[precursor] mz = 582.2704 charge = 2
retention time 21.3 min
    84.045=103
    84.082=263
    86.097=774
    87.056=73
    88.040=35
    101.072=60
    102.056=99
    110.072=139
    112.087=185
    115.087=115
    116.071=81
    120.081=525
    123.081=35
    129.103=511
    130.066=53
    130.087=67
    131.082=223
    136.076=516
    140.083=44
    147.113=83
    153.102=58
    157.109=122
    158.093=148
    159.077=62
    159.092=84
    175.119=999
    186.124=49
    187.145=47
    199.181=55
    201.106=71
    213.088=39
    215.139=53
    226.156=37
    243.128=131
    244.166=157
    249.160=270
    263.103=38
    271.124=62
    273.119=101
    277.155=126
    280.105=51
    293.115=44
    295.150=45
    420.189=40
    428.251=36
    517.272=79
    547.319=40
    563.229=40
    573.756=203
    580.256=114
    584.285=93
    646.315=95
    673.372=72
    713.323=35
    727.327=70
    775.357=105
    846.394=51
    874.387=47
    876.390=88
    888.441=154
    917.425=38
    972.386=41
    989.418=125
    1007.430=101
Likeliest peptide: RMYEFFDR
Assignment confidence: 99%
Calculated mass: 1162.5230 Da
Precursor error: +2.8 ppm
Organism: Nitrospira moscoviensis
Residues the ladder does not order: none
Assigned peaks: 84.045 imm(E-H2O), 88.040 imm(D), 102.056 imm(E), 112.087 imm(R-NH3), 120.081 imm(F), 136.076 imm(Y), 157.109 y(1)-H2O, 158.093 y(1)-NH3, 175.119 y(1), 271.124 b(2)-NH3, 273.119 y(2)-NH3, 420.189 y(3)-NH3, 563.229 b(4)-NH3, 573.756 precursor-NH3++, 580.256 b(4), 584.285 y(4), 713.323 y(5), 727.327 b(5), 846.394 a(6), 874.387 b(6), 876.390 y(6), 972.386 b(7)-NH3, 989.418 b(7), 1007.430 y(7)
Probably co-isolated: YLIEEGGIDR, 2+, precursor 582.80. Ions: 277.155 b(2), 517.272 y(5), 646.315 y(6), 775.357 y(7), 888.441 y(8)

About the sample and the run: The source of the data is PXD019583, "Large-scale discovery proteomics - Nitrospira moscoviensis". Organism(s): Nitrospira moscoviensis. The sample: strain: M-1; genome: NZ_CP011801.1; material: cells; medium: NOB mineral salts medium with nitrite; setting: membrane bioreactor, steady state; extract: membrane protein fraction (DDM solubilised). Cleaved with trypsin. Instrument | Q Exactive.